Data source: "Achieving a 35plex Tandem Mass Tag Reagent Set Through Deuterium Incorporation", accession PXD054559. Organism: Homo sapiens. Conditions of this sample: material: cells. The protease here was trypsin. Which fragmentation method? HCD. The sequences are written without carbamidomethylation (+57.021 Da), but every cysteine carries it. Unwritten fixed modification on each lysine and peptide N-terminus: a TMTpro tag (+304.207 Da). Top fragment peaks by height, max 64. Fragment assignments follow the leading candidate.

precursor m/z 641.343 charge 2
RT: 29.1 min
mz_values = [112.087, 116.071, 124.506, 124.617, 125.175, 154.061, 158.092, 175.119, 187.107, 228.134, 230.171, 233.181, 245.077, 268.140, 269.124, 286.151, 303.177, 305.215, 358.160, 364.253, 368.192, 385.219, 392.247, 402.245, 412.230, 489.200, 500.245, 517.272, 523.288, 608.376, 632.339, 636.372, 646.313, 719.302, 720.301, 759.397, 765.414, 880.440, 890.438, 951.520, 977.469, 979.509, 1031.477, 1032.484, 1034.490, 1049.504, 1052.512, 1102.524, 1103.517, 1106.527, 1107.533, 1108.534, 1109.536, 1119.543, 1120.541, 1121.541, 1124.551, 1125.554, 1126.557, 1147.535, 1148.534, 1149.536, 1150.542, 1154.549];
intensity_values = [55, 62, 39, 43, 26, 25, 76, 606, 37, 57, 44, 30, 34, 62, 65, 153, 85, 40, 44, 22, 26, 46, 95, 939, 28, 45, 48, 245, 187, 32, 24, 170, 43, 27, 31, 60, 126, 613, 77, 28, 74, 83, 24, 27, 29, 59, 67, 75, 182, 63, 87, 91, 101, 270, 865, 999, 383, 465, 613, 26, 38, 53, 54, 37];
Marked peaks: 175.119 -> y1 +R | 303.177 -> y2 +Q | 402.245 -> y3 +V | 517.272 -> y4 +D | 646.313 -> y5 +E | 759.397 -> y6 +L | 890.438 -> y7 +M | 392.247 -> b1 +S | 523.288 -> b2 +M | 636.372 -> b3 +L | 765.414 -> b4 +E | 880.440 -> b5 +D | 979.509 -> b6 +V | 158.092 -> y1-NH3 | 286.151 -> y2-NH3 | 385.219 -> y3-NH3 | 500.245 -> y4-NH3 | 364.253 -> a1 | 608.376 -> a3 | 632.339 -> prec-H2O^2 | 228.134 -> internal-VQ | 245.077 -> internal-ED | 358.160 -> internal-LED | 489.200 -> internal-MLED | 112.087 -> imm R-NH3 | 305.215 -> tag ion
Peptide: SMLEDVQR
Probability correct: 99%
Modifications: only the fixed ones | Formula: C47[13C]7H93N13[15N]2O18S | Theoretical neutral mass: 1280.6719 Da | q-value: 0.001 | Protein: RNA-binding protein 28 (RBM28, Q9NW13) | Protein positions: 53-60 | Neutral mass: 1280.671 Da | Termini: one end was not made by the enzyme | Residues whose order the peaks leave open: none